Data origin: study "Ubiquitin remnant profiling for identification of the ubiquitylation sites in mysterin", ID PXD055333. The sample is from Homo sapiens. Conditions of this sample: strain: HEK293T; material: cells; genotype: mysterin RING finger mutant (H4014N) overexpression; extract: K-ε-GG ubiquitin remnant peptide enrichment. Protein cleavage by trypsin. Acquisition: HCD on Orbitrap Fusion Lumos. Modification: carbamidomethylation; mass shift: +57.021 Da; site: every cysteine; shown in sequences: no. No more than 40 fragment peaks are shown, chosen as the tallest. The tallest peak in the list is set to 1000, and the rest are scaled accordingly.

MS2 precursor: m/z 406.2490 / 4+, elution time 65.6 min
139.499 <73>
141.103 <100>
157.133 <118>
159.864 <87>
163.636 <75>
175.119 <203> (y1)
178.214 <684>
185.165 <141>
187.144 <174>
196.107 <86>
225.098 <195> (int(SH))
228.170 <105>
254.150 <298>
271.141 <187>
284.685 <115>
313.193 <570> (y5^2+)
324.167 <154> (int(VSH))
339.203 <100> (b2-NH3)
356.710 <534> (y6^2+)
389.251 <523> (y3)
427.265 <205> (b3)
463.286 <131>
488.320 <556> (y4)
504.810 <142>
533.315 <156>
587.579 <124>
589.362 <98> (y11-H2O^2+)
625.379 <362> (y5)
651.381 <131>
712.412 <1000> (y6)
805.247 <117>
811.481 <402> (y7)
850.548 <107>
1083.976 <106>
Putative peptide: LK[GG]ALGTLVSHVTLR (0.99)
Mods: a diglycine remnant of ubiquitin on K2
Formula: C72H128N22O20
Theoretical neutral mass: 1620.9675 Da
Bond coverage: 7 of 13
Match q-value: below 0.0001
Protein: Stalled ribosome sensor GCN1 (GCN1, Q92616)
Protein positions: 913-926
Organism: Homo sapiens
Neutral mass: 1620.967 Da